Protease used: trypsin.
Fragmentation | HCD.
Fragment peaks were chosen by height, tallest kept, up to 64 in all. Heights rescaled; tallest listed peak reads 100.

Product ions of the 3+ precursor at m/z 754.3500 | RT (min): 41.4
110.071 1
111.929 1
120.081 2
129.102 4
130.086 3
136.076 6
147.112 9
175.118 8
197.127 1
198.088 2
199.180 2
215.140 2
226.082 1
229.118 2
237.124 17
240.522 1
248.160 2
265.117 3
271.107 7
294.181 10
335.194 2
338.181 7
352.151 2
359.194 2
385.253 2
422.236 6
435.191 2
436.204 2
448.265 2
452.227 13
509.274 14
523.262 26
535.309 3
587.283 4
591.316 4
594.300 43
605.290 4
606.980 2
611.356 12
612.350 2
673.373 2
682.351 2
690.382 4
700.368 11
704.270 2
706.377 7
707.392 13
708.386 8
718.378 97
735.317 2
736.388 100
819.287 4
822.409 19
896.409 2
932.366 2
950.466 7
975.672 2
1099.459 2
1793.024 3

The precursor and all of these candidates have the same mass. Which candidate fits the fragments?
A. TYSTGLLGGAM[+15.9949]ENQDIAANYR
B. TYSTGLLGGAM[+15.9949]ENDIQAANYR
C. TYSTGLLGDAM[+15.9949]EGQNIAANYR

It's A: TYSTGLLGGAM[+15.9949]ENQDIAANYR.

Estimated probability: 0.90
Peak assignments:
- 736.388: b7
- 718.378: b7-H2O
- 594.300: y5
- 523.262: y4
- 822.409: y7
- 237.124: a2
- 452.227: y3
- 707.392: y6
- 175.118: y1
- 950.466: y8
- 338.181: y2
- 136.076: Y immonium
- 605.290: b6-H2O
- 265.117: b2
- 435.191: b4-H2O
- 896.409: y17-NH3 2+
- 359.194: internal-STGL
- 352.151: b3
- 229.118: internal-DI